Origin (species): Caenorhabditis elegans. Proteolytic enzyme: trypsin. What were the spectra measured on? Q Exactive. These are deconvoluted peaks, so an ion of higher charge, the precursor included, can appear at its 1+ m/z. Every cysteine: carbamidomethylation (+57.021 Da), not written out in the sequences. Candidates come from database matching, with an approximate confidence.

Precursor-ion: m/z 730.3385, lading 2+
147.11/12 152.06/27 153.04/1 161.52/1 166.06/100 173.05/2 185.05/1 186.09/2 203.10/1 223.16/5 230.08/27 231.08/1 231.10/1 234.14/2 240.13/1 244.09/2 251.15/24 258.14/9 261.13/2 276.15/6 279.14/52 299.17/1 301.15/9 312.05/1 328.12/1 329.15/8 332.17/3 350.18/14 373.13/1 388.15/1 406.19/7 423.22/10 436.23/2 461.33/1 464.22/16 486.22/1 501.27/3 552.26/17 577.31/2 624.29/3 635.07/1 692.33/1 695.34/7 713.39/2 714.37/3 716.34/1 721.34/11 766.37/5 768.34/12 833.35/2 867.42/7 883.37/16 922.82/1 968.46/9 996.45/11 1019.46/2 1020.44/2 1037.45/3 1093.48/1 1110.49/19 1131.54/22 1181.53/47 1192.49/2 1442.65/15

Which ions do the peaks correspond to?
m/z 147.11: y1
m/z 166.06: b1
m/z 186.09: int AN
m/z 251.15: a2
m/z 258.14: y2-H2O
m/z 261.13: b2-H2O
m/z 276.15: y2
m/z 279.14: b2
m/z 299.17: int IAN
m/z 332.17: b3-H2O
m/z 350.18: b3
m/z 406.19: y3-NH3
m/z 423.22: y3
m/z 436.23: a4
m/z 464.22: b4
m/z 552.26: y4
m/z 577.31: b5
m/z 692.33: b6
m/z 721.34: parent-H2O++
m/z 768.34: y6
m/z 883.37: y7
m/z 996.45: y8
m/z 1037.45: b9
m/z 1110.49: y9
m/z 1181.53: y10

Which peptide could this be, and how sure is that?
1. (+27.99)-HIANIDSEEFEK (strong, 90%)

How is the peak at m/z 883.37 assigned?
The peak at m/z 883.37 is the ion y7, which here means the last 7 residues (DSEEFEK), charge 1+.

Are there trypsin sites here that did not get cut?
Count: 0.

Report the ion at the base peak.
What appears at m/z 166.06 is b1, namely the first residue (H), charge 1+.